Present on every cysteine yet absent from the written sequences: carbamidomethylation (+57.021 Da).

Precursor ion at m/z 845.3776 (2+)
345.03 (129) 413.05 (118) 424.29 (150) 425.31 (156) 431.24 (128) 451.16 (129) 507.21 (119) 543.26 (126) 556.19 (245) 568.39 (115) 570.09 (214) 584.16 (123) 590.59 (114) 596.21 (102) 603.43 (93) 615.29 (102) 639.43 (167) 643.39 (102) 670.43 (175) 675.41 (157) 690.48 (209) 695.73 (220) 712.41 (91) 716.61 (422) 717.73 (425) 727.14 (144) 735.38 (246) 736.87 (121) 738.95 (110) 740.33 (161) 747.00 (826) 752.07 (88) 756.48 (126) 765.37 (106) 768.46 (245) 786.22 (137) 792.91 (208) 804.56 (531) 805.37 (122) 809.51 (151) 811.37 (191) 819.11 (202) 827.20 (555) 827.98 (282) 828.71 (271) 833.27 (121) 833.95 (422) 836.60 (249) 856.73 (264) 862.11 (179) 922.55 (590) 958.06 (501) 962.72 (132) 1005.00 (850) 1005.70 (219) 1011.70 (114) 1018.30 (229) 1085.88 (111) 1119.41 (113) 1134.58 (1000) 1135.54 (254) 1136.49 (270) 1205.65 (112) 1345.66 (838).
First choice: CPSPNPDPTAVEYSR 98%
Modified residues: only the fixed ones | Molecular formula: C71H108N20O26S | Monoisotopic mass: 1688.7464 Da | Error: -3.4 ppm | Cleavages seen: 6 of 14 | Measured neutral mass: 1688.741 Da | Residues the ladder does not order: P2-S3, P4-N5, P6-D7, P8-V11, Y13-R15
Annotated peaks:
- y10, 1134.58
- y12, 1345.66
- y8, 922.55
- b11, 1136.49
- y10 isotope, 1135.54
- parent-H2O 2+, 836.60
- b5, 556.19
- b7, 768.46
- a7, 740.33
- y3, 425.31
- b4-H2O, 424.29
- b3, 345.03
- b11-NH3, 1119.41
- y14 2+, 765.37

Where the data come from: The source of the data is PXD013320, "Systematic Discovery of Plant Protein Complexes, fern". The specimen is from Ceratopteris richardii. Cleaved with trypsin. The data come from Orbitrap Fusion. Fragment tolerance: 0.5 m/z.